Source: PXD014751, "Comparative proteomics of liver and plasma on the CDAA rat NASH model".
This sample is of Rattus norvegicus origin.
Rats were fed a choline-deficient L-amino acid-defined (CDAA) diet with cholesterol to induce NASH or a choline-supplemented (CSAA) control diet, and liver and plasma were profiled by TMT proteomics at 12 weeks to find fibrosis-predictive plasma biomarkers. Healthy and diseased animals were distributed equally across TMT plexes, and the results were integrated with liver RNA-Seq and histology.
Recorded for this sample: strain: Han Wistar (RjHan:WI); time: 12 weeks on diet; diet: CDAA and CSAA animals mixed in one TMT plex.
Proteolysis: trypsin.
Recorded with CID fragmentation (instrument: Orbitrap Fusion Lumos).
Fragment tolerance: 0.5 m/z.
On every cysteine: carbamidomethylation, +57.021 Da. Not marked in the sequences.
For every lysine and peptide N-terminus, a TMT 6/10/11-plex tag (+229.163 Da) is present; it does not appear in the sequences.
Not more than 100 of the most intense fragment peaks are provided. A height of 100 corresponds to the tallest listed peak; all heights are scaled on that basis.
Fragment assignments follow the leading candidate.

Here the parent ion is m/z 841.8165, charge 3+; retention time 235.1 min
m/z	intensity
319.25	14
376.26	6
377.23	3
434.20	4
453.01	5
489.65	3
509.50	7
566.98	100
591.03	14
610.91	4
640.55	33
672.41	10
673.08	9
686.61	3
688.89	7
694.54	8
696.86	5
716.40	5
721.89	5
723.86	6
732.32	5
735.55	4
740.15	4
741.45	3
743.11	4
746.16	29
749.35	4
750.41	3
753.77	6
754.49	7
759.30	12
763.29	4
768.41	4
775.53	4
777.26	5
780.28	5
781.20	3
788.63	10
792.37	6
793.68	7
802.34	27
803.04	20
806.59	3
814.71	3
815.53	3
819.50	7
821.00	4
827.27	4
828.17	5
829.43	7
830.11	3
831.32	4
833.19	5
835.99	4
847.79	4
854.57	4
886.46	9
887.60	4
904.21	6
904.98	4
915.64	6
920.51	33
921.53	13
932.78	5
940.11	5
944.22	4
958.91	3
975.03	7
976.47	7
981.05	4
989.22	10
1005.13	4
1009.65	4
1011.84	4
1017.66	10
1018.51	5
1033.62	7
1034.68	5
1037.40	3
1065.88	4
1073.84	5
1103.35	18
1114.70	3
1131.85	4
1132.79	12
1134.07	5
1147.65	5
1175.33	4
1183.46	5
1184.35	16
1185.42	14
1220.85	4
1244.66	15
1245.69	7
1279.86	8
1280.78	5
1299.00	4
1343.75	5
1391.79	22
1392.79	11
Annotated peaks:
y3	319.25
y4	434.20
y8	920.51
y9	1033.62
y10	1147.65
y11	1244.66
y12	1391.79
b5	1017.66
b6	1132.79
b6++	566.98
b7	1279.86
b7++	640.55
b9++	746.16
b13++	989.22
b15++	1103.35
b17++	1175.33
y8 isotope	921.53
b5 isotope	1018.51
y9 isotope	1034.68
y11 isotope	1245.69
b7 isotope	1280.78
y12 isotope	1392.79
Likeliest peptide: FKLGLDFPNLPYLIDGSR - almost certain
Chemical formula: C114[13C]8H189N25[15N]2O30; Backbone bonds with an ion: 10 of 17; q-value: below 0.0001; Neutral mass: 2522.428 Da